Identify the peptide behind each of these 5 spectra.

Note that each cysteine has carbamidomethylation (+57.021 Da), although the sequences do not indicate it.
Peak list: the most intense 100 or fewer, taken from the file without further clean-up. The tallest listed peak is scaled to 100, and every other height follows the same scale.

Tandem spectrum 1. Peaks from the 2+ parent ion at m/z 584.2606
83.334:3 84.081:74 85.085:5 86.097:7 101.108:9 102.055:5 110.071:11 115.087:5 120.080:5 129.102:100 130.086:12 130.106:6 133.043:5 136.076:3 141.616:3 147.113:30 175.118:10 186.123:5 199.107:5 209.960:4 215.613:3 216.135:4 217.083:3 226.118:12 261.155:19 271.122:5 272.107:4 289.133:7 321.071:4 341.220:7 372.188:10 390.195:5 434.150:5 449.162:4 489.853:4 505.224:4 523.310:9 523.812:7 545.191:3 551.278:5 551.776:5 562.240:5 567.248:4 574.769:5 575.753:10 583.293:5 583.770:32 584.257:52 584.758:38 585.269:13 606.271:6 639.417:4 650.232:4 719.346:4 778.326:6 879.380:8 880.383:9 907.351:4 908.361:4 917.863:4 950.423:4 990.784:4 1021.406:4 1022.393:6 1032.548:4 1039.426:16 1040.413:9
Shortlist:
#1 KCCLTDENK | very high, 99%
Mods: only the fixed ones | Calculated monoisotopic mass: 1166.5060 Da | Share of listed intensity explained: 73%
Peak identities: 84.081 [Imm-K-17], 85.085 [Imm-K-17+i], 86.097 [Imm-L/I], 101.108 [a1], 102.055 [Imm-E], 129.102 [y1-18], 130.086 [y1-17], 130.106 [y1-18+i], 133.043 [Imm-C(cam)], 147.113 [y1], 261.155 [y2], 271.122 [b2-18], 272.107 [b2-17], 289.133 [b2], 372.188 [y3-18], 390.195 [y3], 434.150 [CCL internal], 449.162 [b3], 505.224 [y4], 562.240 [b4], 575.753 [parent-17^2], 584.257 [parent^2], 584.758 [parent^2+i], 585.269 [parent^2+2i], 606.271 [y5], 719.346 [y6], 778.326 [b6], 879.380 [y7], 880.383 [y7+i], 907.351 [b7], 908.361 [b7+i], 1021.406 [b8], 1022.393 [y8-17], 1039.426 [y8], 1040.413 [y8+i]

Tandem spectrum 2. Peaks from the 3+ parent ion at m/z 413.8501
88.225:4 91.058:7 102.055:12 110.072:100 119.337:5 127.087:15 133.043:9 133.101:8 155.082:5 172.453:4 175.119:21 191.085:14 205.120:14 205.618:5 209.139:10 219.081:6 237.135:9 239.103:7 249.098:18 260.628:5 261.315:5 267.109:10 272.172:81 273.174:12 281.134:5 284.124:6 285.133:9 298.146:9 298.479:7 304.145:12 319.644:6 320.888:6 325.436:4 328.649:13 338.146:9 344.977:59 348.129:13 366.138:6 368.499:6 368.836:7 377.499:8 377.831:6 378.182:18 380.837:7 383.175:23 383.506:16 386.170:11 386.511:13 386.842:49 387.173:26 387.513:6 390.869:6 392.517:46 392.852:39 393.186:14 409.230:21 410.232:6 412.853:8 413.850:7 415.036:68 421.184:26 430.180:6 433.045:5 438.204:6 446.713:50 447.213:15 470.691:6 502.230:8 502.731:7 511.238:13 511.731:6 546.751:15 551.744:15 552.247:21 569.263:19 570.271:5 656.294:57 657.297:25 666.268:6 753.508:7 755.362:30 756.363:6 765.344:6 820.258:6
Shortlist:
#1 M(+15.99)AEHVSCHPR | very high, 99%
Mods: oxidation on M1 | Calculated monoisotopic mass: 1238.5285 Da | Share of listed intensity explained: 65%
Peak identities: 102.055 [Imm-E], 110.072 [Imm-H], 133.043 [Imm-C(cam)], 155.082 [b2-64], 175.119 [y1], 191.085 [a2], 205.120 [y3^2], 205.618 [y3^2+i], 209.139 [HV-28 internal], 219.081 [b2], 237.135 [HV internal], 249.098 [EH-18 internal], 267.109 [EH internal], 272.172 [y2], 273.174 [y2+i], 284.124 [b3-64], 285.133 [y4^2], 298.146 [y7^3], 298.479 [y7^3+i], 319.644 [y5-18^2], 328.649 [y5^2], 338.146 [AEH internal], 348.129 [b3], 378.182 [y6^2], 392.517 [parent-64^3], 392.852 [parent-64^3+i], 393.186 [parent-64^3+2i], 409.230 [y3], 410.232 [y3+i], 413.850 [parent^3], 421.184 [b4-64], 438.204 [y7-17^2], 446.713 [y7^2], 447.213 [y7^2+i], 502.230 [y8-18^2], 502.731 [y8-18^2+i], 511.238 [y8^2], 511.731 [y8^2+i], 546.751 [y9^2], 552.247 [y4-17], 569.263 [y4], 570.271 [y4+i], 656.294 [y5], 657.297 [y5+i], 755.362 [y6], 756.363 [y6+i]

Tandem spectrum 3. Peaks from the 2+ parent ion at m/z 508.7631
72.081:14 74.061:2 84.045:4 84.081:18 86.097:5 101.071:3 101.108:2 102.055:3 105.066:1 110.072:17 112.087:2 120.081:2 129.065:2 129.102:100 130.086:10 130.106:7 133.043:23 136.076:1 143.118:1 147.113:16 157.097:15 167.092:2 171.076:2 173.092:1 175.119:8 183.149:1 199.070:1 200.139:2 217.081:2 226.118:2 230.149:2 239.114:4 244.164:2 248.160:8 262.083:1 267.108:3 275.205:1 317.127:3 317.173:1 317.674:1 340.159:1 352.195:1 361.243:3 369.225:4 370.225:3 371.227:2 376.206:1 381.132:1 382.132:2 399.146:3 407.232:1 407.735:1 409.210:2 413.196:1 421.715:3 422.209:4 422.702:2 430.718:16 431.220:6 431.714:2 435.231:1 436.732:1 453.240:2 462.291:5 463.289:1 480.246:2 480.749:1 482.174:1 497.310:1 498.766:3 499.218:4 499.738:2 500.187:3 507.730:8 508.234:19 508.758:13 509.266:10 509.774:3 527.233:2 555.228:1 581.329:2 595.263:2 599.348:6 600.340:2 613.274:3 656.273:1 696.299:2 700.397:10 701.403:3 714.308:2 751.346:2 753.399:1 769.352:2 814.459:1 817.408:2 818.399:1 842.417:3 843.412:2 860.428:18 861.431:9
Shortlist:
#1 GVCTHTLTK | very high, 99%
Mods: only the fixed ones | Calculated monoisotopic mass: 1015.5121 Da | Share of listed intensity explained: 75%
Peak identities: 72.081 [Imm-V], 74.061 [Imm-T], 84.081 [Imm-K-17], 86.097 [Imm-L/I], 101.108 [Imm-K], 110.072 [Imm-H], 129.102 [a2], 130.086 [y1-17], 130.106 [a2+i], 133.043 [Imm-C(cam)], 147.113 [y1], 157.097 [b2], 230.149 [y2-18], 239.114 [TH internal], 248.160 [y2], 262.083 [CT internal], 317.127 [b3], 340.159 [THT internal], 352.195 [HTL internal], 361.243 [y3], 381.132 [CTH-18 internal], 399.146 [CTH internal], 421.715 [y7-18^2], 422.209 [y7-17^2], 430.718 [y7^2], 431.220 [y7^2+i], 431.714 [y7^2+2i], 453.240 [THTL internal], 462.291 [y4], 463.289 [y4+i], 480.246 [y8^2], 480.749 [y8^2+i], 500.187 [CTHT internal], 508.758 [parent^2], 509.266 [parent^2+i], 509.774 [parent^2+2i], 527.233 [a5], 555.228 [b5], 581.329 [y5-18], 599.348 [y5], 656.273 [b6], 700.397 [y6], 701.403 [y6+i], 751.346 [b7-18], 769.352 [b7], 842.417 [y7-18], 843.412 [y7-18+i], 860.428 [y7], 861.431 [y7+i]

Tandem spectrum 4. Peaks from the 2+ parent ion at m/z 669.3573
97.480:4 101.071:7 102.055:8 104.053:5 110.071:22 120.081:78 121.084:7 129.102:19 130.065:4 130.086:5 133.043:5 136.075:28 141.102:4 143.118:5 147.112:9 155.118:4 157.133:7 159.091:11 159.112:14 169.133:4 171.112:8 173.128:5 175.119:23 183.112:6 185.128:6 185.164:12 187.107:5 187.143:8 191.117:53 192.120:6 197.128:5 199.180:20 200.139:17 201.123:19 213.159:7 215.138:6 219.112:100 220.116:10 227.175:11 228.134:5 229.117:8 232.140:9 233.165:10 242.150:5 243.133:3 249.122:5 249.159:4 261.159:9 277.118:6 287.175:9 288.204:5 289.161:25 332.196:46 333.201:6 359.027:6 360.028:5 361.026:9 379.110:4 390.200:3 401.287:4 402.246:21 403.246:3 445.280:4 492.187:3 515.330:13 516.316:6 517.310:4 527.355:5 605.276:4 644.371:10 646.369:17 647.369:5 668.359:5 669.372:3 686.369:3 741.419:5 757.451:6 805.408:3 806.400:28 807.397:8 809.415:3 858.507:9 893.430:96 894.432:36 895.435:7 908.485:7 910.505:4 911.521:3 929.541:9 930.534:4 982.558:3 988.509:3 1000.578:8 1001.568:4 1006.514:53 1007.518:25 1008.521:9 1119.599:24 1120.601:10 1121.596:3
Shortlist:
#1 AFLLSCMLLGGR | very high, 99%
Mods: only the fixed ones | Calculated monoisotopic mass: 1336.6995 Da | Share of listed intensity explained: 68%
Peak identities: 104.053 [Imm-M], 120.081 [Imm-F], 121.084 [Imm-F+i], 133.043 [Imm-C(cam)], 143.118 [LG-28 internal], 171.112 [LG internal], 173.128 [LS-28 internal], 175.119 [y1], 183.112 [LS-18 internal], 191.117 [a2], 192.120 [a2+i], 199.180 [LL-28 internal], 201.123 [LS internal], 219.112 [b2], 220.116 [b2+i], 227.175 [LL internal], 228.134 [LGG internal], 232.140 [y2], 233.165 [FL-28 internal], 261.159 [FL internal], 289.161 [y3], 332.196 [b3], 333.201 [b3+i], 379.110 [SCM internal], 402.246 [y4], 403.246 [y4+i], 445.280 [b4], 492.187 [LSCM internal], 515.330 [y5], 646.369 [y6], 647.369 [y6+i], 806.400 [y7], 807.397 [y7+i], 893.430 [y8], 894.432 [y8+i], 895.435 [y8+2i], 988.509 [y9-18], 1006.514 [y9], 1007.518 [y9+i], 1008.521 [y9+2i], 1119.599 [y10], 1120.601 [y10+i], 1121.596 [y10+2i]

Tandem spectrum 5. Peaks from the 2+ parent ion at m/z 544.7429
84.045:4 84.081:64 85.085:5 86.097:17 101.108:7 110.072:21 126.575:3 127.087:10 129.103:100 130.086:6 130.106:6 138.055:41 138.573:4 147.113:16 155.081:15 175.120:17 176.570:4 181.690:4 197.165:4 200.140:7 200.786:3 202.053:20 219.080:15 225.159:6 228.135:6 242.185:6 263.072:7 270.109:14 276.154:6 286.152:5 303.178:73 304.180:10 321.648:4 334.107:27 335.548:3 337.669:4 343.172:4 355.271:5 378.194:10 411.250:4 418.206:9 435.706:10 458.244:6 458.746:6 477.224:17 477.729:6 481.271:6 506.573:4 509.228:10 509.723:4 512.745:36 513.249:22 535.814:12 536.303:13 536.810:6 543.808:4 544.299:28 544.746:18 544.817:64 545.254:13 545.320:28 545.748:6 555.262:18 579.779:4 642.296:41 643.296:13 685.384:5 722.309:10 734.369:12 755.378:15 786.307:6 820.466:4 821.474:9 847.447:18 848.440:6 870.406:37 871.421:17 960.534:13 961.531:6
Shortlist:
#1 AM(+15.99)DLSHDQR | very high, 99%
Mods: oxidation on M2 | Calculated monoisotopic mass: 1087.4717 Da | Share of listed intensity explained: 47%
Peak identities: 84.045 [Imm-Q-17], 86.097 [Imm-L/I], 110.072 [Imm-H], 155.081 [b2-64], 175.120 [y1], 219.080 [b2], 270.109 [b3-64], 286.152 [y2-17], 303.178 [y2], 304.180 [y2+i], 321.648 [y5^2], 334.107 [b3], 378.194 [y6^2], 418.206 [y3], 435.706 [y7^2], 477.224 [y8-64^2], 477.729 [y8-64^2+i], 509.228 [y8^2], 509.723 [y8^2+i], 512.745 [parent-64^2], 513.249 [parent-64^2+i], 544.746 [parent^2], 545.254 [parent^2+i], 545.748 [parent^2+2i], 555.262 [y4], 642.296 [y5], 643.296 [y5+i], 722.309 [b7-64], 755.378 [y6], 786.307 [b7], 870.406 [y7], 871.421 [y7+i]

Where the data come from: The sample is from Homo sapiens. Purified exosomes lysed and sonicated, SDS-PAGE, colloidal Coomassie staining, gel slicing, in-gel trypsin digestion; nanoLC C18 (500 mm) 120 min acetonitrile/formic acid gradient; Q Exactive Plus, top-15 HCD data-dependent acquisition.